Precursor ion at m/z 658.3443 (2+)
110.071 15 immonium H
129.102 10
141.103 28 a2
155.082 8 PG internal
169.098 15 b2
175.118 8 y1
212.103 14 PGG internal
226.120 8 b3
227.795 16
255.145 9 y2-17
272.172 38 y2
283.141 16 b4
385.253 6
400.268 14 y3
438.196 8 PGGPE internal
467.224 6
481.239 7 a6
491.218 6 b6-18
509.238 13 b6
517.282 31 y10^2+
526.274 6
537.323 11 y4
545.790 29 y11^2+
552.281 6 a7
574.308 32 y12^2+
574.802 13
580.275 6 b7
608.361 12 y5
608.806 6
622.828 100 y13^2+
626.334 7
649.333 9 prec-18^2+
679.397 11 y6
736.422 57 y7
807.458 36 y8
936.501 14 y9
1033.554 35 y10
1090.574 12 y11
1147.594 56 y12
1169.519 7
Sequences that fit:
* APGGPEAGAAHKPR, 0.99
Modifications: none; Calculated monoisotopic mass: 1314.6793 Da; Error: -4.0 ppm; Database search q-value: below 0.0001; Stretches of unproven order: none

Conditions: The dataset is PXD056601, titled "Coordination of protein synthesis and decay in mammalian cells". Sample species: Mus musculus. Digestion of the proteins employed trypsin. How were the spectra acquired? On Orbitrap Exploris 480, using HCD.